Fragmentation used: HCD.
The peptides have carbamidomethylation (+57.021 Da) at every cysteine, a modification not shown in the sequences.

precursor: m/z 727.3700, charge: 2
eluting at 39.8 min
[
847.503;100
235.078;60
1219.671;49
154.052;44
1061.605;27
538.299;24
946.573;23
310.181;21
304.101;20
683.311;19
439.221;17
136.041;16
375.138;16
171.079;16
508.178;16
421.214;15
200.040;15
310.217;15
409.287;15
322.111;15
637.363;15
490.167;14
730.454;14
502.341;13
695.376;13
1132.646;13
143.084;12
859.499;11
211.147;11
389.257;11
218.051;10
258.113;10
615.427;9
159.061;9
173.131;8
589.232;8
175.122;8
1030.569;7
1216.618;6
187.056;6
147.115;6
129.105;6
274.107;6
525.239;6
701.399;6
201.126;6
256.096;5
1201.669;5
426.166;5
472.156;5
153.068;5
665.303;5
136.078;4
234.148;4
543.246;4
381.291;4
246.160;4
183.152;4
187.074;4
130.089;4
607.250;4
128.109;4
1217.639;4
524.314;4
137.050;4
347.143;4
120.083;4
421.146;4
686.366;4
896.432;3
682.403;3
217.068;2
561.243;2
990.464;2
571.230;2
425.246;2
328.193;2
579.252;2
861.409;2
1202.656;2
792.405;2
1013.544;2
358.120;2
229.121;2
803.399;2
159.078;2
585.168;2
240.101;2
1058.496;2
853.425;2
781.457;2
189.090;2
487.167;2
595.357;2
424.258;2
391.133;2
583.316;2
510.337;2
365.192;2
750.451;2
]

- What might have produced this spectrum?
  SM(ox)SADVPLVVEYK
Match confidence: 0.99
Could also be: -

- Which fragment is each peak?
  {"y7": 847.503, "b2": 235.078, "y11": 1219.671, "y9": 1061.605, "y4": 538.299, "y8": 946.573, "y2": 310.181, "b3-H2O": 304.101, "y3": 439.221, "b4-H2O": 375.138, "b2-CH4SO": 171.079, "b5": 508.178, "y3-H2O": 421.214, "internal-VPL": 310.217, "internal-VPLV": 409.287, "b3": 322.111, "y5": 637.363, "b5-H2O": 490.167, "parent-CH4SO(2+)": 695.376, "y10": 1132.646, "internal-PL": 211.147, "b3-CH4SO": 258.113, "b6-H2O": 589.232, "y1": 147.115, "y1-H2O": 129.105, "internal-SAD": 274.107, "internal-PLVVEY": 701.399, "internal-VE-CO": 201.126, "internal-SAD-H2O": 256.096, "y11-H2O": 1201.669, "immonium Y": 136.078, "b6-CH4SO": 543.246, "internal-PL-CO": 183.152, "internal-AD": 187.074, "y1-NH3": 130.089, "b6": 607.250, "internal-M(ox)SAD": 421.146, "b2-H2O": 217.068, "internal-DVPL": 425.246, "internal-VVE": 328.193, "a6": 579.252, "y11-NH3": 1202.656, "internal-VE": 229.121, "internal-SA": 159.078, "y7(2+)": 424.258, "y6": 750.451}